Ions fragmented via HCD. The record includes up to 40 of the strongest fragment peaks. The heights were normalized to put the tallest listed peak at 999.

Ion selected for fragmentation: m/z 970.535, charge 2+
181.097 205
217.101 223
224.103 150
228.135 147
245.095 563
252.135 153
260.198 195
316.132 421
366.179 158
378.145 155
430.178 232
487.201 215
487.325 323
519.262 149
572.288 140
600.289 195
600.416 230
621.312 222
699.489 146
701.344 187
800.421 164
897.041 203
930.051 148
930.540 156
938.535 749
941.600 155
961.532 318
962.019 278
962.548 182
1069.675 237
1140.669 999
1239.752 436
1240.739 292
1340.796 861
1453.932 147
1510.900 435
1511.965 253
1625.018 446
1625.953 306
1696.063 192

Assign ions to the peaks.
260.198: y2 +IK, 487.325: y4 +NL, 600.416: y5 +L, 699.489: y6 +V, 1140.669: y10, 1239.752: y11 +V, 1340.796: y12 +T, 1510.900: y14 +GL, 245.095: b2 +M(ox)P, 316.132: b3 +A, 430.178: b4 +N, 487.201: b5 +G, 600.289: b6 +L, 701.344: b7 +T, 181.097: b2-CH4SO, 252.135: b3-CH4SO, 366.179: b4-CH4SO, 217.101: a2, 572.288: a6, 938.535: precursor-CH4SO++, 961.532: precursor-H2O++, 962.019: precursor-NH3++, 228.135: int QV

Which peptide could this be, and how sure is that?
M(ox)PANGLTVAQNQVLNLIK
ID confidence: confident, 99%

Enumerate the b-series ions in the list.
b2, b3, b4, b5, b6 and b7.

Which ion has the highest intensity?
The peak at m/z 1140.669 belongs to y10, i.e. the last 10 residues (AQNQVLNLIK), charge 1+.

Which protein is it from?
Replication protein A 32 kDa subunit (RPA2, P15927), residues 200 to 217.

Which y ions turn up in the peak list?
y2, y4, y5, y6, y10, y11, y12 and y14.